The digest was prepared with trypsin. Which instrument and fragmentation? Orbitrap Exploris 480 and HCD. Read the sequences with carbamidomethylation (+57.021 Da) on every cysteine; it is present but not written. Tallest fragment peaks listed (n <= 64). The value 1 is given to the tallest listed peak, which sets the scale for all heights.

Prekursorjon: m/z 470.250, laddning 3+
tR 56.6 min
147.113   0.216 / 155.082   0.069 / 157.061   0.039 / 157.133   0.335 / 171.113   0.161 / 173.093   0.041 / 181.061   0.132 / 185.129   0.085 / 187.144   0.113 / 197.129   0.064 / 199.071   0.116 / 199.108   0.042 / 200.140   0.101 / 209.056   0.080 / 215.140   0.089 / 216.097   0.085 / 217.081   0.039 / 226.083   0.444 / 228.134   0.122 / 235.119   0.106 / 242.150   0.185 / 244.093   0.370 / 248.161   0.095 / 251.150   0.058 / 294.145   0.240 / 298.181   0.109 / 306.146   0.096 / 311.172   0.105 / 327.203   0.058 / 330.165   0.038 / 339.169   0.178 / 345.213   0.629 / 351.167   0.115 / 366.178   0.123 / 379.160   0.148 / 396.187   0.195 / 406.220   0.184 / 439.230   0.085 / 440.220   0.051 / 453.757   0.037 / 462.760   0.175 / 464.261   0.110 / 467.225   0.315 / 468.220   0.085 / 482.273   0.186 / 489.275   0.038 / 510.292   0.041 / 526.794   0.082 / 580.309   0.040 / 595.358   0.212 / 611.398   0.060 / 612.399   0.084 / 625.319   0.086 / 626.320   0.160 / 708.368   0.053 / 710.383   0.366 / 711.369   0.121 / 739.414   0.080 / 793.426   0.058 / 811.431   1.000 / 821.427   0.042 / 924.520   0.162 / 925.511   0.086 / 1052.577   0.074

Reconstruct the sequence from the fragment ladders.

Precursor record: m/z 470.250 | charge 3+ | neutral mass 1407.728 Da.

y ions in order from the C-terminus, measured from water plus a proton (19.018):
y1 147.113: +128.095 = K
y2 248.161: +101.048 = T
y3 345.213: +97.052 = P
y4 482.273: +137.060 = H
y5 595.358: +113.085 = L/I
y6 710.383: +115.025 = D
y7 811.431: +101.048 = T
y8 924.520: +113.089 = L/I
y? 1052.577: +128.057 = a gap that may be Q, or A + G (this step gives no order)
Final y -> MH+: 356.16 = residues left unassigned

These steps get as far as [356.16][128.057]LTDLHPTK, leaving the gaps open. Leu and Ile weigh the same, so both are written L.

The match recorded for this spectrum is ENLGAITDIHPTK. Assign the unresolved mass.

The gap of 356.16 is ENL, calculated 356.170.
The gap of 128.057 is GA, calculated 128.059.
Calculated mass 1407.736 Da; observed 1407.728 Da.

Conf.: 90%
Annotation: y1 +K at 147.113, y2 +T at 248.161, y3 +P at 345.213, y4 +H at 482.273, y5 +I at 595.358, y5++ at 298.181, y6 +D at 710.383, y7 +T at 811.431, y7++ at 406.220, y8 +I at 924.520, y8++ at 462.760, y10 +GA at 1052.577, y10++ at 526.794, b2 +EN at 244.093, y3-H2O at 327.203, y4-H2O at 464.261, y7-H2O at 793.426, y8-H2O++ at 453.757, y9-H2O++ at 489.275, b2-H2O at 226.083, b3-H2O at 339.169, b4-H2O at 396.187, b5-H2O at 467.225, b6-H2O at 580.309, a2 at 216.097, internal AI-CO at 157.133, internal LG at 171.113, internal AI at 185.129, internal IT-CO at 187.144, internal IT-H2O at 197.129, internal TD-H2O at 199.071, internal PT at 199.108, internal NL-CO at 200.140, internal IT at 215.140, internal TD at 217.081, internal NL at 228.134, internal HP at 235.119, internal LGA at 242.150, internal IH at 251.150, internal ITD at 330.165, internal DIH at 366.178